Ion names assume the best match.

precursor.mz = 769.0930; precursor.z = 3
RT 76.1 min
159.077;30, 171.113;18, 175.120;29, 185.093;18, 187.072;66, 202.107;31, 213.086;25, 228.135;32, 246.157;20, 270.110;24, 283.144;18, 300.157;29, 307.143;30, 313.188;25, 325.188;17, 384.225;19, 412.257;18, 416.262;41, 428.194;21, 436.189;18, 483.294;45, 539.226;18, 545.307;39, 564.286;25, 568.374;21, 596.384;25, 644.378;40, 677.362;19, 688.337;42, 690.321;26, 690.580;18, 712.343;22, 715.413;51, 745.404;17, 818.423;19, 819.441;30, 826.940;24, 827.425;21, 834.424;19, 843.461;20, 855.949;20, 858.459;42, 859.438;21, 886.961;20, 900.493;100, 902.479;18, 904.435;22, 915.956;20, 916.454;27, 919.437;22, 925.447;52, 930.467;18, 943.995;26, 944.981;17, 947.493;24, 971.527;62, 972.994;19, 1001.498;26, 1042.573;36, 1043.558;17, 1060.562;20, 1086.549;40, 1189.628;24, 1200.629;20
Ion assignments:
mz,ion
171.113,b2
175.120,y1
228.135,b3
246.157,y2
300.157,internal-AVE
313.188,internal-GLAA
325.188,internal-IGPG
412.257,b5
416.262,y4
483.294,b6
545.307,y5
596.384,b7
644.378,y6
715.413,y7
818.423,y18-NH3++
826.940,y18++
843.461,y8
900.493,y9
971.527,y10
1042.573,y11
1200.629,y13
Peptide call: AVGLAAIGPGIGQGTAAGQAVEGIAR (confident, 99%)
Modified residues: none | Error: +0.9 ppm | Cleavages seen: 17 of 25 | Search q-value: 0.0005 | Protein match: ATP synthase F0 sector subunit C (atpH, D1J793) | Species: Ectocarpus siliculosus

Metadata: Taxon: Ectocarpus siliculosus. Sample conditions: strain: Ec32; material: histones from isolated nuclei; extract: acid-extracted histones, SDS-PAGE gel band, protease digest. The protease used was trypsin. Acquisition details: instrument Q Exactive HF-X, fragmentation HCD.